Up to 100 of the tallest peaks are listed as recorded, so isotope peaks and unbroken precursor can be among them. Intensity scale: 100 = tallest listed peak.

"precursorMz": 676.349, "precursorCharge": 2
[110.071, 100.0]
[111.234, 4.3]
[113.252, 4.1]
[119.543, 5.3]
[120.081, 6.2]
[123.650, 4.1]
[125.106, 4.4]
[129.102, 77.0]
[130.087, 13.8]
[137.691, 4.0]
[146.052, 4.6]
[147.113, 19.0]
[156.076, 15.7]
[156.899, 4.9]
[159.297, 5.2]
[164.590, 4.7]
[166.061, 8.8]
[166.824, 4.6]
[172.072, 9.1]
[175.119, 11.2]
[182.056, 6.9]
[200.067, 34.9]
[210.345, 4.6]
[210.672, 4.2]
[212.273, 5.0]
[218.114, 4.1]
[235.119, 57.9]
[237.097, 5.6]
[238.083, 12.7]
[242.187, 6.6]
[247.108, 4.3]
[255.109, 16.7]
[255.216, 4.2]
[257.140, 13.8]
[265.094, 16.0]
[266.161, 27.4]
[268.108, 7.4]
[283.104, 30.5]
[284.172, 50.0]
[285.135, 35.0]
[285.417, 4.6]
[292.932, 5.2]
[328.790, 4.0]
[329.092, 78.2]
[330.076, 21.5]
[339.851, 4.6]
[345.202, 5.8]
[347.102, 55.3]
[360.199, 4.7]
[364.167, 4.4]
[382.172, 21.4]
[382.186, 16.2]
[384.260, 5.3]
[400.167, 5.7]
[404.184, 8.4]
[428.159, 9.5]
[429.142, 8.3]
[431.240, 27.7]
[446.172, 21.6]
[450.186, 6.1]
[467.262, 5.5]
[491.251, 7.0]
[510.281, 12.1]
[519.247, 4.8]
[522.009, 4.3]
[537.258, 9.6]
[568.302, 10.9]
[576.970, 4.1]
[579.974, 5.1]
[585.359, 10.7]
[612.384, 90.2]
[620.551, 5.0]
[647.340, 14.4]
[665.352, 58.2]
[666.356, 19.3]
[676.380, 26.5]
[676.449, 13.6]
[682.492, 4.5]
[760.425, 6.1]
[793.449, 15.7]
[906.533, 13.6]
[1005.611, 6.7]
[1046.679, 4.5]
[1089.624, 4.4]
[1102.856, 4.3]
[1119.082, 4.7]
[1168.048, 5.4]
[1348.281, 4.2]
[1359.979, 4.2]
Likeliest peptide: (+43.01)-N(+0.98)GMVLKPHFHK
ID confidence: high
Could also be: none close
Mods: carbamylation on the N-terminus and deamidation on N1
Formula: C61H94N18O15S
Calculated monoisotopic mass: 1350.6867 Da
Explained intensity: 49%
Backbone bonds with an ion: 8 of 10
Protein's organism: Homo sapiens
Order taken from the database: N1-M3
Matched peaks: 147.113 y1+; 284.172 y2+; 431.240 y3+; 568.302 y4+; 665.352 y5+; 793.449 y6+; 906.533 y7+; 347.102 b3+; 446.172 b4+; 129.102 y1-H2O+; 130.087 y1-NH3+; 266.161 y2-H2O+; 329.092 b3-H2O+; 330.076 b3-NH3+; 428.159 b4-H2O+; 429.142 b4-NH3+; 382.186 int PHF; 510.281 int KPHF; 519.247 int PHFH; 110.071 imm(H); 120.081 imm(F); 666.356 y5+ iso1

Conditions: Taxon: Homo sapiens. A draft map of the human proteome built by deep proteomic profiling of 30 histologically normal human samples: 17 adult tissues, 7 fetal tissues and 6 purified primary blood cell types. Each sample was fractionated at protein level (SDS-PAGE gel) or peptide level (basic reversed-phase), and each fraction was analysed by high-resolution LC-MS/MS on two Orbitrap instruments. Sample conditions: clinical group: histologically normal; time: adult; material: natural killer cells; extract: basic reversed-phase peptide fractionation; method: basic reversed-phase fractionation, LTQ Orbitrap Velos; fraction: 14. Digestion enzyme: trypsin. Fragmentation type: HCD.